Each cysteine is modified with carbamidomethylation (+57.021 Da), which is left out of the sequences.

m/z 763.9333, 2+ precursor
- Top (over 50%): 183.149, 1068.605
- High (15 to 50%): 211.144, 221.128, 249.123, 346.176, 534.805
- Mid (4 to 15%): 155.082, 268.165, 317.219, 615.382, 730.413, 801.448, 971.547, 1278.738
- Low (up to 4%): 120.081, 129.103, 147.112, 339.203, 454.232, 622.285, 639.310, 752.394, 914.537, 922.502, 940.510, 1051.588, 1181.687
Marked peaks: 147.112 is y1; 317.219 is y3; 615.382 is y6; 730.413 is y7; 801.448 is y8; 914.537 is y9; 971.547 is y10; 1068.605 is y11; 534.805 is y11++; 1181.687 is y12; 1278.738 is y13; 249.123 is b2; 346.176 is b3; 129.103 is y1-H2O; 221.128 is a2; 155.082 is int(PG); 183.149 is int(PI-CO); 211.144 is int(PI); 268.165 is int(IPG); 339.203 is int(PGIA); 454.232 is int(PGIAD); 120.081 is F immonium
Suggested sequence: TFPIPGIADNAIGLK (99%)
Modified residues: none; Theoretical neutral mass: 1525.8504 Da; Cleavages seen: 10 of 14

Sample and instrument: Source species: Microbacterium sp. The digestion used trypsin. The measurements were made on Q Exactive HF.